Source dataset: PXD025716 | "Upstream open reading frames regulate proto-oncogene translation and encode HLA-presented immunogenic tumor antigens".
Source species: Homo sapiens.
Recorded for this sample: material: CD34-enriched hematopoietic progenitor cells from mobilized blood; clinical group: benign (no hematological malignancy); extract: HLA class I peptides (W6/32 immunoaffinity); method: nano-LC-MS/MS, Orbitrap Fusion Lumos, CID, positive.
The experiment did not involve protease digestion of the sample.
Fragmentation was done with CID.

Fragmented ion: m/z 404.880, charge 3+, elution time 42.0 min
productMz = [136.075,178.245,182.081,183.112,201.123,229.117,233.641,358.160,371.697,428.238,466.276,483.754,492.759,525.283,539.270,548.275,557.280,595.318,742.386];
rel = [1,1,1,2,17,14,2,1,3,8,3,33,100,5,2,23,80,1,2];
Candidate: VEELFERKY
Estimated confidence: secure, 99%
Could also be: n/a
Mods: none
Chemical formula: C56H85N13O17
Calculated mass: 1211.6186 Da
From protein: General transcription factor II-I (GTF2I, P78347)
Position in protein: 365-373
Taxon: Homo sapiens
Order not shown by the fragments: R7-K8
Peak labels:
imm Y 136.08
y(1) 182.08
a(2) 201.12
b(2) 229.12
y(3)^2 233.64
b(3) 358.16
y(5)^2 371.70
y(6)^2 428.24
y(3) 466.28
y(7)-H2O^2 483.75
y(7)^2 492.76
y(8)-H2O^2 548.28
y(8)^2 557.28
y(4) 595.32
y(5) 742.39